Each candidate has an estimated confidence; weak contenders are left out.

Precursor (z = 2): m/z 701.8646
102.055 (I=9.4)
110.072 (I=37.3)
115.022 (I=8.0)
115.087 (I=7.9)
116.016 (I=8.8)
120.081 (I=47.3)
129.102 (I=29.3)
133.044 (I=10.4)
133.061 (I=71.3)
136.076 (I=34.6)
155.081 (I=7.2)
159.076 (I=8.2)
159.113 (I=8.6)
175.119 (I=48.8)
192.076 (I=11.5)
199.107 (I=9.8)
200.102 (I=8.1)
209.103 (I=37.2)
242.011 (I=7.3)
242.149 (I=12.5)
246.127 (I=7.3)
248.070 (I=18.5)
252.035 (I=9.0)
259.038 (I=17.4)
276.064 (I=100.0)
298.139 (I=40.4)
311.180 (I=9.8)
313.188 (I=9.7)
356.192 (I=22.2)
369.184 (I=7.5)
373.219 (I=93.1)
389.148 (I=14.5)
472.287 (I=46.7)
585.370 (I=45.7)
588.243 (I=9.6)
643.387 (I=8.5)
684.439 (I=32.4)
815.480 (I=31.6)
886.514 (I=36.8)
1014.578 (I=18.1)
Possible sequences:
1. DC(cam)IQAMVIVPTR [near certain, 99%]
Mods: carbamidomethylation on C2
Molecular formula: C59H103N17O18S2
Matched intensity: 57%
Backbone bonds with an ion: 9 of 11
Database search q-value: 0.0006
From protein: ATP-dependent RNA helicase ddx6 (ddx6, P54824)
Residues: 162-173
Species: Xenopus laevis
Fragment matches:
175.119 → y(1)
373.219 → y(3)
472.287 → y(4)
585.370 → y(5)
684.439 → y(6)
815.480 → y(7)
886.514 → y(8)
1014.578 → y(9)
276.064 → b(2)
389.148 → b(3)
588.243 → b(5)
356.192 → y(3)-NH3
248.070 → a(2)
199.107 → internal PT
200.102 → internal QA
242.149 → internal IQ
313.188 → internal IQA
133.044 → imm. C(cam)

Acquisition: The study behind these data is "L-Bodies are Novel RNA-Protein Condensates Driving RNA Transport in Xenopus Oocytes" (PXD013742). Biological source: Xenopus laevis. Experimental condition: material: oocyte lysate, cross-linked, size-exclusion void-volume fractions; time: stage II oocyte. The protein sample was treated with trypsin for digestion. Recorded on Q Exactive.